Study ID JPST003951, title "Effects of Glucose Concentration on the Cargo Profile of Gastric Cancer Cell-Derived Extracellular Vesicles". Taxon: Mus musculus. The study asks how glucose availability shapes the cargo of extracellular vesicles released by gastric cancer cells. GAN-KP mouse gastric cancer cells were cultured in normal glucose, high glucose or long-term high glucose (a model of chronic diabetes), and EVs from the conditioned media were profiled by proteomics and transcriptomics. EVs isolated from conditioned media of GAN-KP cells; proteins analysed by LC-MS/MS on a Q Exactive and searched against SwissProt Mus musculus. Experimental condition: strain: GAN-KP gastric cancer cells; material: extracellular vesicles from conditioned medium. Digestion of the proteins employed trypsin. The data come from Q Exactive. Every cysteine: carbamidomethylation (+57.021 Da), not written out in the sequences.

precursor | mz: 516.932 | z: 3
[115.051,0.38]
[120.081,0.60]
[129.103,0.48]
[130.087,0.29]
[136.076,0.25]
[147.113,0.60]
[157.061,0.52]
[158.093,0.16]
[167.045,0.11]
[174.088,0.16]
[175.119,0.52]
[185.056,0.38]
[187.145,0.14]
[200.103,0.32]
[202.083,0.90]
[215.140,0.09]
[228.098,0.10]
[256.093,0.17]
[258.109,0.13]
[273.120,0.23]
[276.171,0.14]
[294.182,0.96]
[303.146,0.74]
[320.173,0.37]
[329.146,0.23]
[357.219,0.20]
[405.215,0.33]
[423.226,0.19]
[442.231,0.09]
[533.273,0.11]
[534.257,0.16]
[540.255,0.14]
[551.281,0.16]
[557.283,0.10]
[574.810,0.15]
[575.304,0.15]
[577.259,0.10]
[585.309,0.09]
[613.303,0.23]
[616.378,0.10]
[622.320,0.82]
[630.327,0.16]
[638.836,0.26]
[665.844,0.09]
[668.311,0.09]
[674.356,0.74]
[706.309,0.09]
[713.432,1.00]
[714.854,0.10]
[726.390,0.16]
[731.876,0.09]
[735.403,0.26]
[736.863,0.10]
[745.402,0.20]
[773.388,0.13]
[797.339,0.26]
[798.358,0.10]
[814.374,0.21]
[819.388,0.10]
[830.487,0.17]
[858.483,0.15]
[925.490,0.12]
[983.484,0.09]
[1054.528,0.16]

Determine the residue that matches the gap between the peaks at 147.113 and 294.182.
Delta = 147.069; match: phenylalanine (F) (residue mass 147.068).

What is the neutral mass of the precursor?
Take the m/z, subtract 1.00728, multiply what remains by 3, and you get 1547.774 Da.

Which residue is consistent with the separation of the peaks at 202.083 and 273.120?
Observed 71.037, residue mass 71.037, matched to alanine (A).

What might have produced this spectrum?
SNAQRQEIAQEFK
Reliability: 99%
Other contenders: none found

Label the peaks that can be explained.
{"y1+": 147.11, "y2+": 294.18, "y3+": 423.23, "y4+": 551.28, "y5+": 622.32, "y6+": 735.40, "y9++": 574.81, "y10++": 638.84, "y11++": 674.36, "b2+": 202.08, "b3+": 273.12, "b5+": 557.28, "b7+": 814.37, "y1-H2O+": 129.10, "y1-NH3+": 130.09, "y2-H2O+": 276.17, "y3-H2O+": 405.22, "y4-H2O+": 533.27, "y4-NH3+": 534.26, "y10-NH3++": 630.33, "y11-NH3++": 665.84, "b2-NH3+": 185.06, "b3-NH3+": 256.09, "b5-NH3+": 540.26, "b6-NH3+": 668.31, "a2+": 174.09, "int. AQ": 200.10, "int. QE": 258.11, "int. AQE": 329.15, "int. QEIA": 442.23, "imm F": 120.08}